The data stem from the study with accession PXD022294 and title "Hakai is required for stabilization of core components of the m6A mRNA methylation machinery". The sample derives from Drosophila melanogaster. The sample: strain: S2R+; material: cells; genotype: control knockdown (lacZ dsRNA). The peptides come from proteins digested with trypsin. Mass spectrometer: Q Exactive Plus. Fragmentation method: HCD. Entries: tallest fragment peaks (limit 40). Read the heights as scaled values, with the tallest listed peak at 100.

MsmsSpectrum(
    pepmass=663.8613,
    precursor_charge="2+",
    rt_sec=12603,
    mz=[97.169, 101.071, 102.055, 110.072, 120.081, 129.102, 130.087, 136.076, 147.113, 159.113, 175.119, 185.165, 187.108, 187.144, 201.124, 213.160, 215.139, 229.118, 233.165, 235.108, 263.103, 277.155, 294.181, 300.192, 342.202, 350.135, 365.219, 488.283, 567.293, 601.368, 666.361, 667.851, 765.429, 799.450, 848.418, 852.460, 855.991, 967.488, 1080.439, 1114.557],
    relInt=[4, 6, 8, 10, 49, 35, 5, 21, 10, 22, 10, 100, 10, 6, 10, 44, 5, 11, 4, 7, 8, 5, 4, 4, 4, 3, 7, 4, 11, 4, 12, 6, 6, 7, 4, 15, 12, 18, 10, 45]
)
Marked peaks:
- y(1), 147.113
- y(2), 294.181
- y(3), 365.219
- y(4), 567.293
- y(5), 666.361
- y(6), 765.429
- y(7), 852.460
- y(8), 967.488
- y(9), 1114.557
- b(2), 213.160
- y(1)-18, 129.102
- y(1)-17, 130.087
- y(2)-17, 277.155
- a(2), 185.165
- SV-28 internal, 159.113
- SV internal, 187.108
- FD-28 internal, 235.108
- FD internal, 263.103
- FDS internal, 350.135
- immonium F, 120.081
Top hit: LVFDSVVW[Oxidation]AFK
Match probability: 90%
PTMs: oxidation on W8
Chemical formula: C66H95N13O16
Calculated monoisotopic mass: 1325.7020 Da
Share of listed intensity explained: 74%
Backbone bonds with an ion: 9 of 10
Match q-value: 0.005
Measured neutral mass: 1325.708 Da